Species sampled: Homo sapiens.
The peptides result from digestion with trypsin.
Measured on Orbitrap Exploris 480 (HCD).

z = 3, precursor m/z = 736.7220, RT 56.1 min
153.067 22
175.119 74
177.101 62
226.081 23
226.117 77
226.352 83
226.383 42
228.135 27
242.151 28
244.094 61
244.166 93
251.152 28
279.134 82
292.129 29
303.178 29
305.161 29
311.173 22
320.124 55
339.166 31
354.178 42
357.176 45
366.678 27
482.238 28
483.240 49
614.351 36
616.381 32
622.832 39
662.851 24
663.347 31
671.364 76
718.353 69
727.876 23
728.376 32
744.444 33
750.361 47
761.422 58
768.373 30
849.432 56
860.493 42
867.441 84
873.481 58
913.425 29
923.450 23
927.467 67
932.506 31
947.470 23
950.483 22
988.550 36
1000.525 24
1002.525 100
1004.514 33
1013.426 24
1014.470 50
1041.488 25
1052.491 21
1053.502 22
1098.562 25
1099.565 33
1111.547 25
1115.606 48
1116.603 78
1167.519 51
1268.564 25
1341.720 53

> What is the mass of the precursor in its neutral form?
M = (m/z − 1.00728) × 3 = 2207.144 Da.

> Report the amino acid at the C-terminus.
Lysine, i.e. K.

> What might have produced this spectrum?
HITMPTSVPQQQVFGLAEPK
Match confidence: 99%

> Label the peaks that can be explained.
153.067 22 unassigned
175.119 74 unassigned
177.101 62 unassigned
226.081 23 unassigned
226.117 77 unassigned
226.352 83 unassigned
226.383 42 unassigned
228.135 27 unassigned
242.151 28 internal GLA
244.094 61 unassigned
244.166 93 y(2)+
251.152 28 b(2)+
279.134 82 unassigned
292.129 29 unassigned
303.178 29 unassigned
305.161 29 unassigned
311.173 22 unassigned
320.124 55 unassigned
339.166 31 unassigned
354.178 42 internal PQQ
357.176 45 unassigned
366.678 27 unassigned
482.238 28 internal PQQQ
483.240 49 b(4)+
614.351 36 y(6)+
616.381 32 unassigned
622.832 39 y(11)++
662.851 24 y(12)-NH3++
663.347 31 y(12)-NH3++ iso1
671.364 76 y(12)++
718.353 69 unassigned
727.876 23 unassigned
728.376 32 internal PQQQVF
744.444 33 unassigned
750.361 47 b(7)-H2O+
761.422 58 y(7)+
768.373 30 b(7)+
849.432 56 b(8)-H2O+
860.493 42 y(8)+
867.441 84 b(8)+
873.481 58 unassigned
913.425 29 unassigned
923.450 23 unassigned
927.467 67 unassigned
932.506 31 unassigned
947.470 23 unassigned
950.483 22 unassigned
988.550 36 y(9)+
1000.525 24 unassigned
1002.525 100 unassigned
1004.514 33 unassigned
1013.426 24 unassigned
1014.470 50 unassigned
1041.488 25 unassigned
1052.491 21 unassigned
1053.502 22 unassigned
1098.562 25 unassigned
1099.565 33 unassigned
1111.547 25 unassigned
1115.606 48 unassigned
1116.603 78 y(10)+
1167.519 51 unassigned
1268.564 25 unassigned
1341.720 53 y(12)+

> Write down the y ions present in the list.
y2, y6, y7, y8, y9, y10, y11 and y12.

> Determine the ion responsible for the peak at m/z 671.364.
m/z 671.364 = y(12)++; the last 12 residues (PQQQVFGLAEPK), charge 2+.

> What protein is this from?
Spermatogenesis-associated protein 13 (SPATA13, Q96N96), residues 615 to 634.

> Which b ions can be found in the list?
b2, b4, b7 and b8.